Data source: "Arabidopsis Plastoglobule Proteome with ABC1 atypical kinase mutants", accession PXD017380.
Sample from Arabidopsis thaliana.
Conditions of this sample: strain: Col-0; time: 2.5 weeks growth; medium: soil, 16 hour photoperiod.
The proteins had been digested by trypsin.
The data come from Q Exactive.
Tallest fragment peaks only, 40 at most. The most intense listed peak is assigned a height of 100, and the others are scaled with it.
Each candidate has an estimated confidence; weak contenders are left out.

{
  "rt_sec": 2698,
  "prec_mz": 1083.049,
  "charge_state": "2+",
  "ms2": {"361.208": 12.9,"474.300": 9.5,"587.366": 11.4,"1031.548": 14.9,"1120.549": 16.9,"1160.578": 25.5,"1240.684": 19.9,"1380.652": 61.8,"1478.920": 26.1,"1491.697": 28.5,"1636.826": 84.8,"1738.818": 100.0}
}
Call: TVLLTEQGYEDAEEILDVK
Reliability: very likely
Chemical formula: C95H153N21O36
Explained intensity: 61%
Backbone bonds with an ion: 6 of 18
Measured neutral mass: 2164.083 Da
Matched peaks:
361.208 y3+
474.300 y4+
587.366 y5+
1160.578 y10+
1380.652 y12+
1491.697 y13-NH3+
1738.818 y15+